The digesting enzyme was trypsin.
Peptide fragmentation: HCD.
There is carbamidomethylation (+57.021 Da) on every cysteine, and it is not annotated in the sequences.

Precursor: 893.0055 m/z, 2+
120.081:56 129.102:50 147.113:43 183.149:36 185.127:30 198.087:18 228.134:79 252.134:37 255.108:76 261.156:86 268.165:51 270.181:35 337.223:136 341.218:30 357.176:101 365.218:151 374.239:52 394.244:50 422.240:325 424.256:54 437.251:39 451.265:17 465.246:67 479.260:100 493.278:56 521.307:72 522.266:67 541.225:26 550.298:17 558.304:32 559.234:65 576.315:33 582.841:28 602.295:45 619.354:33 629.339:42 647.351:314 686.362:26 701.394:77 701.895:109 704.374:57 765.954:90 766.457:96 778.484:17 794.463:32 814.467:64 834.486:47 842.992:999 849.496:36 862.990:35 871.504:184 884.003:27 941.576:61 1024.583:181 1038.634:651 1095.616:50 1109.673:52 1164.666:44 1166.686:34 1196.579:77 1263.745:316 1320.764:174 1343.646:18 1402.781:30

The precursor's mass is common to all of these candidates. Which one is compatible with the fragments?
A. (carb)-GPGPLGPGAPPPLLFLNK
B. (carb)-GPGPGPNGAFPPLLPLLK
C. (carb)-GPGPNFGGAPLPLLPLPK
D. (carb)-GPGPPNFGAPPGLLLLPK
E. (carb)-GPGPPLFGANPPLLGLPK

It is A, (carb)-GPGPLGPGAPPPLLFLNK.

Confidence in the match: 0.99
Assigned peaks:
y1 +K	147.113
y2 +N	261.156
y3 +L	374.239
y4 +F	521.307
y8	941.576
y9 +P	1038.634
y10 +A	1109.673
y11 +G	1166.686
y12 +P	1263.745
y13 +G	1320.764
y15++ +PL	765.954
y16++ +G	794.463
y17++ +P	842.992
b2 +(carb)-GP	198.087
b3 +G	255.108
b5 +PL	465.246
b6 +G	522.266
y1-H2O	129.102
y17-NH3++	834.486
a5	437.251
prec-H2O++	884.003
internal LN	228.134
internal PGP	252.134
internal GPL	268.165
internal PGPL	365.218
internal PGPLG	422.240
internal PLGPGA	493.278
immonium F	120.081
y15++ 13C	766.457